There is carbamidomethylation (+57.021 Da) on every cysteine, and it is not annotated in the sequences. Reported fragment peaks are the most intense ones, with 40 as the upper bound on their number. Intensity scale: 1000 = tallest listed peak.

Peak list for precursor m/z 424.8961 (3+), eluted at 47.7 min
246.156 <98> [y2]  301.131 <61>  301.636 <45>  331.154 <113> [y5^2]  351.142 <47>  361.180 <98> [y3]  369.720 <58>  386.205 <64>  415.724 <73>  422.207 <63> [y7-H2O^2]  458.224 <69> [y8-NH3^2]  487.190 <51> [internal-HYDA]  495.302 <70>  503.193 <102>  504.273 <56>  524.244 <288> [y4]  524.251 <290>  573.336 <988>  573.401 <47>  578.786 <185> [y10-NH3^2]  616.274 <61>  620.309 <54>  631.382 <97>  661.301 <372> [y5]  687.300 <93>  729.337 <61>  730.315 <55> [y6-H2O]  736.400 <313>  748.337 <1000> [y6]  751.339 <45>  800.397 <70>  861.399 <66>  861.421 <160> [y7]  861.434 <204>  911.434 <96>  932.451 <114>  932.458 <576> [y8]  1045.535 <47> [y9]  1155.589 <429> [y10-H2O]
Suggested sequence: VQLALSHYDAR
Probability correct: 99%
Calculated monoisotopic mass: 1271.6622 Da; Cleavages seen: 8 of 10; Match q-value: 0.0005; Precursor neutral mass: 1271.666 Da

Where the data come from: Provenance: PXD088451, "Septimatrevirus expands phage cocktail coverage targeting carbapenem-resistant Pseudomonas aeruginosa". Digestion: trypsin. Mass spectrometer used: timsTOF HT.